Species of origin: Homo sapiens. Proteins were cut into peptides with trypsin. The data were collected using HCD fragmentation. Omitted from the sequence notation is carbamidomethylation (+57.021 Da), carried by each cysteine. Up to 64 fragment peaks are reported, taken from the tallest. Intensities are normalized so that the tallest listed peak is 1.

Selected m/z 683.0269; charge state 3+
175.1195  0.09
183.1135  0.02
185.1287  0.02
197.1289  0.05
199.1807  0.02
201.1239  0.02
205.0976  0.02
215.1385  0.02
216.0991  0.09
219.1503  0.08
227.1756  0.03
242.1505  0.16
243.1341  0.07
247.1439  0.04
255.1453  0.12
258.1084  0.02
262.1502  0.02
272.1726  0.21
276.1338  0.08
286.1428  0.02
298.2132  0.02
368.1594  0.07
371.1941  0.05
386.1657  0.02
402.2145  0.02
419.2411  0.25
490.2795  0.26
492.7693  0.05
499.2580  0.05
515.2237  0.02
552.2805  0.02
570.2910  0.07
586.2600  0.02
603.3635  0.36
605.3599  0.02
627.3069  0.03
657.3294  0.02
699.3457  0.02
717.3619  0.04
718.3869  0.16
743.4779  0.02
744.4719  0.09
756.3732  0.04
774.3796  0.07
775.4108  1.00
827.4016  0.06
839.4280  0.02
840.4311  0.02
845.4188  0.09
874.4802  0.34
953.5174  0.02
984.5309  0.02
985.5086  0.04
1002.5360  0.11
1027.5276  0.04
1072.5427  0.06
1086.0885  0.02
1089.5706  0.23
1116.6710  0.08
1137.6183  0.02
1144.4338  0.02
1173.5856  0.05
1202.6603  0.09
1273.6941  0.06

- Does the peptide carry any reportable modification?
  No reportable modification.

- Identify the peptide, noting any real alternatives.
  GALEGAAGFALSQVGDLAFPR
Confidence: 99%

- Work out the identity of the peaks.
  y1 = 175.1195, LS-H2O internal = 183.1135, AL internal = 185.1287, LS internal = 201.1239, GF internal = 205.0976, LE-CO internal = 215.1385, SQ internal = 216.0991, b3 = 242.1505, LE internal = 243.1341, y2-NH3 = 255.1453, EGA internal = 258.1084, y2 = 272.1726, AGF internal = 276.1338, GDL internal = 286.1428, b4 = 371.1941, y3-NH3 = 402.2145, y3 = 419.2411, y4 = 490.2795, y9-H2O^2 = 492.7693, b7-H2O = 552.2805, b7 = 570.2910, y5 = 603.3635, b8 = 627.3069, y6 = 718.3869, b9-H2O = 756.3732, b9 = 774.3796, y7 = 775.4108, b10-H2O = 827.4016, b10 = 845.4188, y8 = 874.4802, y9-H2O = 984.5309, y9-NH3 = 985.5086, y9 = 1002.5360, b12-H2O = 1027.5276, y10-NH3 = 1072.5427, y10 = 1089.5706, b13 = 1173.5856, y11 = 1202.6603, y12 = 1273.6941

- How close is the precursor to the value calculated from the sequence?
  The deviation from the calculated m/z of 683.0251 is +2.7 ppm.